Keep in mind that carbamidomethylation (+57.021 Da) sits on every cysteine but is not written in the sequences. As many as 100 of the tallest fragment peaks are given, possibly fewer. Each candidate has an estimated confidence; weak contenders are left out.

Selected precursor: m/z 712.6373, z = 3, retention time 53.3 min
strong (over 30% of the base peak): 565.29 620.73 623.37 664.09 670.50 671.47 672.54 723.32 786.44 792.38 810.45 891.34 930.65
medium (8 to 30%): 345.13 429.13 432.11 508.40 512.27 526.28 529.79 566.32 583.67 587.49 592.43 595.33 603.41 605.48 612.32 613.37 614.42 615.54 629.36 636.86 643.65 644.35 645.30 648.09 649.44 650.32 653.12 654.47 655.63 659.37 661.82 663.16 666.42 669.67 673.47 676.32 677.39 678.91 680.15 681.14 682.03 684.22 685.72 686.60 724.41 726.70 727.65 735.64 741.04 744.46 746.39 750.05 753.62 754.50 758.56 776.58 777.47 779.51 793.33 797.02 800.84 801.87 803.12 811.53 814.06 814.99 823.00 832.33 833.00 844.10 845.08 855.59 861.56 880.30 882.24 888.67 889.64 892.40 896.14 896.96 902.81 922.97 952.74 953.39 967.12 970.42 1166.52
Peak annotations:
y5: 565.29
y6: 666.42
y7: 723.32
y8: 810.45
y9: 970.42
y11++: 623.37
y14++: 832.33
y15++: 889.64
b5: 629.36
b6: 792.38
b7: 891.34
b8++: 526.28
b9: 1166.52
b10++: 664.09
b13++: 786.44
b14++: 814.99
y5 isotope: 566.32
y7 isotope: 724.41
b6 isotope: 793.33
y8 isotope: 811.53
b7 isotope: 892.40
Interpretation: DGWNRYVCDCSGTGYLGR (prob. 99%)
PTMs: only the fixed ones
Calculated mass: 2134.8949 Da
Matched intensity: 30%
Observed mass: 2134.890 Da

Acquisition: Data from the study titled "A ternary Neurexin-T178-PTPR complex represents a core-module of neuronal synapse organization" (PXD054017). Species listed for the study: Mus musculus and Rattus norvegicus. Experimental condition: material: brain membrane fraction; treatment: affinity purification with anti-NRX1A; method: Orbitrap Elite, CID top10. Peptides were produced with trypsin as the protease. Spectra were acquired by CID fragmentation. Fragment m/z values are accurate only to about 0.5.